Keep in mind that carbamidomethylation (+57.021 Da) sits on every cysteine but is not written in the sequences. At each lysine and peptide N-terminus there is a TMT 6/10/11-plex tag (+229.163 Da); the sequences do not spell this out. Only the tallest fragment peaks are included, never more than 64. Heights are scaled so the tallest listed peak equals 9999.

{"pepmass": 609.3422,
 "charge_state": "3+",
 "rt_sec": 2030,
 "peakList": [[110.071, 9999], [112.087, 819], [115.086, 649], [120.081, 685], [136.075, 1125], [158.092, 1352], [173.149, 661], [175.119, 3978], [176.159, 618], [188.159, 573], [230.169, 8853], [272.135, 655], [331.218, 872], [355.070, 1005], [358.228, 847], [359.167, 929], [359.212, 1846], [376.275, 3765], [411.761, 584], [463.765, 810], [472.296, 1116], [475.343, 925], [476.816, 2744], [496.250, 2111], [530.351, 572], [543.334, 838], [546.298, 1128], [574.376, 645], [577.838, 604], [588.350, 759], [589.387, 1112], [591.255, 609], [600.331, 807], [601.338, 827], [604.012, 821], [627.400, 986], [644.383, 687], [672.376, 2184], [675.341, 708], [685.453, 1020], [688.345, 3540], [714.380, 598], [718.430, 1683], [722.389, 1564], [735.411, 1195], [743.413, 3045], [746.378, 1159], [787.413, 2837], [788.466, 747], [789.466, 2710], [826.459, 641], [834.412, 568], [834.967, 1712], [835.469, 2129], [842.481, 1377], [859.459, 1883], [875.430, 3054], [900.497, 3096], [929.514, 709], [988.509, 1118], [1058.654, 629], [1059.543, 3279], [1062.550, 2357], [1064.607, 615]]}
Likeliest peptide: TQNDVLHAENVK
Conf.: confident
Not ruled out: none
Modifications: only the fixed ones
Formula: C73[13C]8H134N20[15N]2O25
Theoretical neutral mass: 1825.0100 Da
Bonds covered: 9 of 11
From protein: Radixin (Rdx, P26043)
Residues: 545-556
Explained peaks: 110.071 (imm(H)); 230.169 (cleaved tag); 376.275 (y1); 688.345 (b4); 900.497 (b6); 787.413 (b5); 789.466 (y5); 718.430 (y4); 589.387 (y3); 475.343 (y2); 331.218 (b1); 463.765 (y6++)

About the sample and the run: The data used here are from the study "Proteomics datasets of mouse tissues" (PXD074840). The origin of the sample is Mus musculus. Sample conditions: strain: C57BL/6N; sex: male and female mixed in TMT set. Enzyme: trypsin. Instrument: Orbitrap Exploris 240 (fragmentation by HCD).